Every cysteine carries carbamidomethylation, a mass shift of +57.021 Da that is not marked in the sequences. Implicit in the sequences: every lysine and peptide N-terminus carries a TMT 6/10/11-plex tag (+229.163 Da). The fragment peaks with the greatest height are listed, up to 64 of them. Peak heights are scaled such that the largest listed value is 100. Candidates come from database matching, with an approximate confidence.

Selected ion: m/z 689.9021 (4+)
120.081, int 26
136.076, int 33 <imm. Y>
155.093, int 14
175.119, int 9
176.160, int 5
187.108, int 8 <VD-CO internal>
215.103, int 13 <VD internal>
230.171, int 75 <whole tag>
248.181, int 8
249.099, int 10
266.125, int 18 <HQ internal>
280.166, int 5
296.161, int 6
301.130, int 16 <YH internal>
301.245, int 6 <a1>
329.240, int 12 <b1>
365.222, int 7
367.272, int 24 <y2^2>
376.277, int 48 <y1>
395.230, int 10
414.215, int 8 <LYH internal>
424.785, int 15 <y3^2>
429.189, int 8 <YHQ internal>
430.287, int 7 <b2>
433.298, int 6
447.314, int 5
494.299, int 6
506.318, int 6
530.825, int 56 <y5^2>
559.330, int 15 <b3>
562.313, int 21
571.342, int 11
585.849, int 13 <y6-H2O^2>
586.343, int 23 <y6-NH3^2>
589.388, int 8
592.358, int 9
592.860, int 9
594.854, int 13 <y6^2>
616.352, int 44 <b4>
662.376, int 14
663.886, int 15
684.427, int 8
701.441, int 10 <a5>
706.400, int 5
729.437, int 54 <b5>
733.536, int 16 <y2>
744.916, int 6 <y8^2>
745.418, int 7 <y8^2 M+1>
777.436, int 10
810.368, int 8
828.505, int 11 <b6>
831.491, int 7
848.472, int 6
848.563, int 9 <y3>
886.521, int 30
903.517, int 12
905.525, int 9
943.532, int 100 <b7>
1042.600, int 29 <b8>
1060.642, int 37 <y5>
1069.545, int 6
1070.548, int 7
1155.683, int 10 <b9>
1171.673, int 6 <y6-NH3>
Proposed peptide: VTEGLVDVILYHQPDDKK (confidence 99%)
Molecular formula: C117[13C]12H209N26[15N]3O36
Monoisotopic mass: 2755.5729 Da
Precursor mass error: +2.3 ppm
Intensity explained: 70%
Species: Mus musculus
Measured neutral mass: 2755.579 Da
Stretches of unproven order: Y11-H12, P14-D15

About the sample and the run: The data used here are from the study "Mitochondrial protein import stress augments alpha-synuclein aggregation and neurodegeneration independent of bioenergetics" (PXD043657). This sample is of Mus musculus origin. The sample: material: spinal cord, Triton X-100 insoluble fraction; extract: 0.5% Triton X-100 insoluble fraction. Proteins were digested with trypsin. Instrument of acquisition: Orbitrap Fusion Lumos.